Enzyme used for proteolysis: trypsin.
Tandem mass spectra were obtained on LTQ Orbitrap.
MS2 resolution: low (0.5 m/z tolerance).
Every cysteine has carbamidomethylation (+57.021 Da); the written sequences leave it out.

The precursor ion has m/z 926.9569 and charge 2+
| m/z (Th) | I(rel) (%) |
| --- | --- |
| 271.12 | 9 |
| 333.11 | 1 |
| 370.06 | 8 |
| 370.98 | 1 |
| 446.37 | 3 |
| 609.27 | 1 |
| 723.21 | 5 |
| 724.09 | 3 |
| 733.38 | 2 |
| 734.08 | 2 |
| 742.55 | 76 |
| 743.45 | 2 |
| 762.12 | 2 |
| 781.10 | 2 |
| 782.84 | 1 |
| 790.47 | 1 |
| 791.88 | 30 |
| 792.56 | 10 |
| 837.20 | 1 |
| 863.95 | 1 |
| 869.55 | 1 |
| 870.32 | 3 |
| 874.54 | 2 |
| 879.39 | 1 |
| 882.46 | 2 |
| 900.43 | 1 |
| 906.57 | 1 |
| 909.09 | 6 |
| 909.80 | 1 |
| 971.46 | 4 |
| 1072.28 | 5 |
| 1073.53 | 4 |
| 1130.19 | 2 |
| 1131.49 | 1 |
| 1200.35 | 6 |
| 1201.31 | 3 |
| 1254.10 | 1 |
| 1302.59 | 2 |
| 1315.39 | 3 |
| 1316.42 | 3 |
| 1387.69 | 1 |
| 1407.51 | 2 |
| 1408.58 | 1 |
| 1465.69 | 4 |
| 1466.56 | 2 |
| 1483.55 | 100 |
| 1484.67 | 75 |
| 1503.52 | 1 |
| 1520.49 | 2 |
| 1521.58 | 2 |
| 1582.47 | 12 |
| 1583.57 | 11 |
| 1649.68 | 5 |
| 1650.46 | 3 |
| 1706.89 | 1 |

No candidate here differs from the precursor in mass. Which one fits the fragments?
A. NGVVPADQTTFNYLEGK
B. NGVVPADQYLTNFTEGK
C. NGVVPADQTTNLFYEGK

NGVVPADQTTFNYLEGK, listed as A. Matched b and y ion counts: 22 for A, 16 for B and 17 for C.

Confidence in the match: confident, 99%
Explained peaks: 271.12 (b3); 370.06 (b4); 370.98 (b4 13C); 723.21 (y6); 733.38 (y13-H2O^2); 742.55 (y13^2); 791.88 (y14^2); 870.32 (y7); 971.46 (y8); 1072.28 (y9); 1130.19 (b11); 1200.35 (y10); 1201.31 (y10 13C); 1315.39 (y11); 1407.51 (b13); 1408.58 (b13 13C); 1465.69 (y13-H2O); 1483.55 (y13); 1484.67 (y13 13C); 1582.47 (y14); 1583.57 (y14 13C); 1649.68 (b15)